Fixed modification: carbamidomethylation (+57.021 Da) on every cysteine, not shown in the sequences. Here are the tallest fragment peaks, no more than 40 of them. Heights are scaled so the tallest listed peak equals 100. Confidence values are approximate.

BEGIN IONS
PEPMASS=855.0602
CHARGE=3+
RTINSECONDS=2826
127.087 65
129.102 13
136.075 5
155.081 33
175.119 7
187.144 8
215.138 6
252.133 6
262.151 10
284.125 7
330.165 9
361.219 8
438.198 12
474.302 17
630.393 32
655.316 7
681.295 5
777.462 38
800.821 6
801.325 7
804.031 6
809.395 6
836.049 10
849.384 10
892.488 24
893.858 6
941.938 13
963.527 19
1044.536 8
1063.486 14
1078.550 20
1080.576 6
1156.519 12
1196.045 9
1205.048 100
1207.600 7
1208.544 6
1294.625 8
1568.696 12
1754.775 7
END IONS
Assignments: 175.12 (y1) | 262.15 (y2) | 361.22 (y3) | 474.30 (y4) | 630.39 (y6) | 777.46 (y7) | 892.49 (y8) | 963.53 (y9) | 1078.55 (y10) | 1207.60 (y11) | 1294.63 (y12) | 1568.70 (y15) | 1754.78 (y16) | 941.94 (y17(2+)) | 1063.49 (y19(2+)) | 1156.52 (y21(2+)) | 1205.05 (y22(2+)) | 836.05 (y23(3+)) | 155.08 (b2) | 252.13 (b3) | 438.20 (b5) | 681.30 (b7) | 809.40 (b8) | 800.82 (b15(2+)) | 893.86 (b17(2+)) | 1196.05 (y22-H2O(2+)) | 127.09 (a2) | 849.38 (precursor-NH3(3+)) | 284.13 (int PGE) | 655.32 (int PGEGWK) | 801.33 (b15(2+)+i)
Peptide call: GPPGEGWKWGGCSEDADFGVLVSR [firm]
Modified residues: only the fixed ones
Molecular formula: C113H163N31O36S
Share of listed intensity explained: 89%
Backbone bonds with an ion: 18 of 23
Measured neutral mass: 2562.159 Da

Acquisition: Sample details: run type: standard. How were the ions fragmented? By HCD. The sample consists of synthetic peptides.